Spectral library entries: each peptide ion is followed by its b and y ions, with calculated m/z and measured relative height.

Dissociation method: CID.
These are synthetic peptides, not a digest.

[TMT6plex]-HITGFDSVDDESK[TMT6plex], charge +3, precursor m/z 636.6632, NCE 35
367.229 2 b1
376.276 30 y1
393.229 4 b5²⁺
450.742 21 b6²⁺
461.240 4 y6²⁺
463.308 66 y2
480.313 9 b2
494.258 38 b7²⁺
504.756 2 y7²⁺
543.793 9 b8²⁺
562.269 4 y8²⁺
581.361 7 b3
592.350 29 y3
601.306 62 b9²⁺
658.820 52 b10²⁺
707.377 25 y4
714.838 16 y11²⁺
723.341 100 b11²⁺
766.857 38 b12²⁺
771.380 2 y12²⁺
785.451 7 b5
822.404 64 y5
900.478 7 b6
921.473 4 y6
987.510 4 b7
1008.505 4 y7
1086.578 4 b8

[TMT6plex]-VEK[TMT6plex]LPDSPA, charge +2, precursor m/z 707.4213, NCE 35
329.239 1 b1
458.281 2 b2
464.815 7 b4²⁺
486.219 1 y5
570.855 100 b6²⁺
599.304 1 y6
614.371 15 b7²⁺
662.897 2 b8²⁺
815.539 2 b3
928.623 4 b4
956.561 2 y7
1085.604 2 y8

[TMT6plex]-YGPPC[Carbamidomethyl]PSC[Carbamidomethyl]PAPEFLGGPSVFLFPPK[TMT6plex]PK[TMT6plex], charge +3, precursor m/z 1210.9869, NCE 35
376.276 3 y1
393.234 3 b1
450.255 2 b2
464.323 1 y4²⁺
473.328 7 y2
512.850 26 y5²⁺
586.384 6 y6²⁺
642.926 2 y7²⁺
716.460 3 y8²⁺
765.994 2 y9²⁺
804.391 18 b5
830.586 6 y3
858.037 6 y11²⁺
886.547 5 y12²⁺
901.444 5 b6
915.058 5 y13²⁺
927.639 7 y4
971.600 2 y14²⁺
988.476 6 b7
1024.692 100 y5
1045.134 3 y15²⁺
1109.656 1 y16²⁺
1148.507 21 b8
1158.182 7 y17²⁺
1171.760 21 y6
1242.227 5 y19²⁺
1284.844 7 y7
1316.596 31 b10
1322.242 2 y20²⁺
1413.649 1 b11
1414.285 7 y22²⁺
1431.913 16 y8
1530.981 3 y9
1542.692 5 b12
1579.816 10 b25²⁺
1591.353 3 y25²⁺
1618.013 1 y10
1619.864 5 y26²⁺
1628.342 1 b26²⁺
1689.760 6 b13
1715.066 2 y11
1802.844 16 b14
1829.109 4 y13
1859.866 7 b15
1916.887 8 b16

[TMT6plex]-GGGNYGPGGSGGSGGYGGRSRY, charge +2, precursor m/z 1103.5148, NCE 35
401.235 1 b3
425.214 2 y3
515.278 13 b4
678.341 18 b5
695.358 1 y6
735.362 18 b6
736.337 6 y16²⁺
764.848 3 y17²⁺
832.415 2 b7
846.380 4 y18²⁺
889.437 5 b8
891.411 7 b19²⁺
903.401 2 y19²⁺
915.443 1 y8
931.912 2 y20²⁺
934.927 4 b20²⁺
946.458 6 b9
960.423 3 y21²⁺
972.465 2 y9
1012.978 100 b21²⁺
1033.490 6 b10
1059.497 8 y10
1090.511 2 b11
1147.533 3 b12
1173.540 2 y12
1234.565 4 b13
1260.572 1 y13
1291.586 4 b14
1317.593 2 y14
1348.608 5 b15
1471.667 2 y16
1511.671 12 b16
1528.689 3 y17
1568.693 2 b17
1625.714 2 b18
1691.752 1 y18
1781.815 2 b19
1868.847 2 b20